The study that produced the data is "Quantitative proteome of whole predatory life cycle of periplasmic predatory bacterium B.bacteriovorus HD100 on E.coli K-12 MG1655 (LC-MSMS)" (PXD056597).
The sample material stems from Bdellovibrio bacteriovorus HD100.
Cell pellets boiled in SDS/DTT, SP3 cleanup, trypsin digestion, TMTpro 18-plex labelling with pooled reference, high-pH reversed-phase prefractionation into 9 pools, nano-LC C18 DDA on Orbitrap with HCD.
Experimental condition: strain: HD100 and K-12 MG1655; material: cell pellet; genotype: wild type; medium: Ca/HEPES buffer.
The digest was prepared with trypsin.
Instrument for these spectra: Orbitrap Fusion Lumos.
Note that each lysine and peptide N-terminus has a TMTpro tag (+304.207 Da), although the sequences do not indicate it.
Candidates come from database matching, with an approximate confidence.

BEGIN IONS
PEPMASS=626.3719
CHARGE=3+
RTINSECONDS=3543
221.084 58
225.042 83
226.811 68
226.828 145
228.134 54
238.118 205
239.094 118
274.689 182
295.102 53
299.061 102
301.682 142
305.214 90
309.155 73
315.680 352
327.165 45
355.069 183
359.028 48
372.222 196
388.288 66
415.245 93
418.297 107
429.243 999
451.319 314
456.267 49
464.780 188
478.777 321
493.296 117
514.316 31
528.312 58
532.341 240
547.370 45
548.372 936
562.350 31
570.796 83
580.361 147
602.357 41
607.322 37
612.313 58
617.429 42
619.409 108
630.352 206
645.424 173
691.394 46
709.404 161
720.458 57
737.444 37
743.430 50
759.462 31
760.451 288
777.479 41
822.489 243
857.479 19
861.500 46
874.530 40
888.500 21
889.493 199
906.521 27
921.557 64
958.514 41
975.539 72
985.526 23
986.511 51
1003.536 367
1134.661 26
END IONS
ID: TSHINVVLEEK [0.99]
PTMs: only the fixed ones
Elemental formula: C71[13C]14H143N17[15N]4O25
Share of listed intensity explained: 40%
Bonds covered: 9 of 10
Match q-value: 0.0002
Protein match: Large ribosomal subunit protein uL22 (rplV, Q6MJ19)
Residues: 100-110
Fragment matches:
451.319	y1
580.361	y2
709.404	y3
822.489	y4
921.557	y5
1134.661	y7
493.296	b2
630.352	b3
315.680	b3^2+
743.430	b4
372.222	b4^2+
857.479	b5
429.243	b5^2+
478.777	b6^2+
528.312	b7^2+
562.350	y2-H2O
691.394	y3-H2O
602.357	a3
305.214	intact tag